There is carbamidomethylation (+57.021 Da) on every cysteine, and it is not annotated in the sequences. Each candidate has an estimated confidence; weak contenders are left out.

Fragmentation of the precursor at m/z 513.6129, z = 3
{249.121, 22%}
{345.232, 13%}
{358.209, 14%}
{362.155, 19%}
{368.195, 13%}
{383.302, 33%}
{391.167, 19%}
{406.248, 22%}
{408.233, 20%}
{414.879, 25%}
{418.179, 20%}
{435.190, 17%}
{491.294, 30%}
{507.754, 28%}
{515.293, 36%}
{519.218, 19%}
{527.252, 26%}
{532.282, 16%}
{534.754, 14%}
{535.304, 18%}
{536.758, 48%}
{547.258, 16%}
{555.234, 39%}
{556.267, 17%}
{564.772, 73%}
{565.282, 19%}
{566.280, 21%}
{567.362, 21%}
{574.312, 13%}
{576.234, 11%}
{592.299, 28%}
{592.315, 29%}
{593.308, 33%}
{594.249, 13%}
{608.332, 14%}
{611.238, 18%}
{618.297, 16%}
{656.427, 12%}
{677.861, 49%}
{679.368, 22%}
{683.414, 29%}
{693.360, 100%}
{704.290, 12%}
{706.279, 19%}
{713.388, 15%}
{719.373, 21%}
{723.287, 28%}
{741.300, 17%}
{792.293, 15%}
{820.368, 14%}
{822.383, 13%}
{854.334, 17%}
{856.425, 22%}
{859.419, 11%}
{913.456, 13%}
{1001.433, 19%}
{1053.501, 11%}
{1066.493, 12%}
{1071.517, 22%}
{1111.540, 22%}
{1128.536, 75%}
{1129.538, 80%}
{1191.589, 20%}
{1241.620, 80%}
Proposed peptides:
#1 IALIGGTGYTGEMKK	confident, 99%
Elemental formula: C68H115N17O21S; Error: -0.4 ppm; Bonds covered: 10 of 14; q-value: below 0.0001; Protein: Phosphoenolpyruvate carboxykinase (ATP) (pckA, A5FK68); Measured neutral mass: 1537.817 Da
Peak assignments: y3 (406.248); y5 (592.315); y6 (693.360); y7 (856.425); y8 (913.456); y9(2+) (507.754); y10 (1071.517); y11 (1128.536); y11(2+) (564.772); y12 (1241.620); y13(2+) (677.861); b8 (683.414); y5-18 (574.312); y10-18 (1053.501); y10-18(2+) (527.252); y11-17(2+) (556.267); y11 isotope (1129.538)

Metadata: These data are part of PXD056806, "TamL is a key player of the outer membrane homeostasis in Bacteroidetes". The sample material stems from Flavobacterium johnsoniae. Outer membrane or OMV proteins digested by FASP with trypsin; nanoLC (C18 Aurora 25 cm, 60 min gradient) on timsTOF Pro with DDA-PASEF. Sample details: medium: CYE medium. The protease used was trypsin. For these measurements the instrument was timsTOF Pro.